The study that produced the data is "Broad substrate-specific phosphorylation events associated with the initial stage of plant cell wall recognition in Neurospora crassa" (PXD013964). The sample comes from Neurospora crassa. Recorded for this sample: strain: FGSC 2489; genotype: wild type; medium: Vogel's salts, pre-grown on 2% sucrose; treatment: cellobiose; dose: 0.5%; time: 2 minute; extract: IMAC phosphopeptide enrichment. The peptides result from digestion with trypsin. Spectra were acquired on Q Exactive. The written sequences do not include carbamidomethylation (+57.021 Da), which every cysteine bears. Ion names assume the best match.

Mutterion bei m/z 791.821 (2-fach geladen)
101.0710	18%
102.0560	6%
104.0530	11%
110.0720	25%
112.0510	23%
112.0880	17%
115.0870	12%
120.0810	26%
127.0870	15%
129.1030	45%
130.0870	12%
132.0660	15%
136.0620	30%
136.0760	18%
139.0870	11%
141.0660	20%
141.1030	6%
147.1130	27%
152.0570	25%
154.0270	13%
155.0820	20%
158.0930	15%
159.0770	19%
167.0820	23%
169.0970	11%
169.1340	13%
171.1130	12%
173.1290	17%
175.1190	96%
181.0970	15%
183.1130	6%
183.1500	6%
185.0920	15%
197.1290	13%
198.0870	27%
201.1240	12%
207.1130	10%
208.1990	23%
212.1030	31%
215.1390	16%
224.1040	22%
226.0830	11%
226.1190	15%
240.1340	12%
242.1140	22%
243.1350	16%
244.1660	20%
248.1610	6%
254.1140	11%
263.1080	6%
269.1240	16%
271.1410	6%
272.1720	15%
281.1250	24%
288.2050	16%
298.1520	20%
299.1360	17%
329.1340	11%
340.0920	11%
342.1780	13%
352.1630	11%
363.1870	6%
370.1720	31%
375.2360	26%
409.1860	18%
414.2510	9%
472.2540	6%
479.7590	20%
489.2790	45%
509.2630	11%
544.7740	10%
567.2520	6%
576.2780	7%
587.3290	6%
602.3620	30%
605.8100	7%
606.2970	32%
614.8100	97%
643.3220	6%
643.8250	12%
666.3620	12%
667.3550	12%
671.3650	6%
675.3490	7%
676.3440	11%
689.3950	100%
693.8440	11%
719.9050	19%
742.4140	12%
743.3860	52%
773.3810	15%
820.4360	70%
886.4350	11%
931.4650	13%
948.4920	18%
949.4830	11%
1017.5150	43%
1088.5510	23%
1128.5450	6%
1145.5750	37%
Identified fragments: 689.40 (y6) | 175.12 (y1) | 820.44 (y7) | 489.28 (y4) | 1017.52 (y9-H3PO4) | 1145.58 (y11-H3PO4) | 370.17 (b5-H3PO4) | 602.36 (y5) | 375.24 (y3) | 1088.55 (y10-H3PO4) | 242.11 (b3-H3PO4) | 141.07 (b2-H2O) | 159.08 (b2) | 101.07 (Q immonium) | 948.49 (y8) | 299.14 (b4-H3PO4) | 112.09 (R-NH3 immonium) | 288.21 (y2) | 158.09 (y1-NH3) | 931.47 (y8-NH3) | 509.26 (y9-H3PO4++) | 340.09 (b3) | 104.05 (M immonium) | 544.77 (y10-H3PO4++) | 472.25 (y4-NH3)
Best match: TGT(ph)GAS(ph)QMSLNSLR
Estimated probability: 85%
Alternatives: T(ph)GTGAS(ph)QMSLNSLR - 15%
Mods: phosphorylation on T3 and phosphorylation on S6
Chemical formula: C56H101N19O28P2S
Matched intensity: 37%
Backbone bonds with an ion: 10 of 13
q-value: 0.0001
From protein: Triacylglycerol lipase (NCU02148, Q7SER8)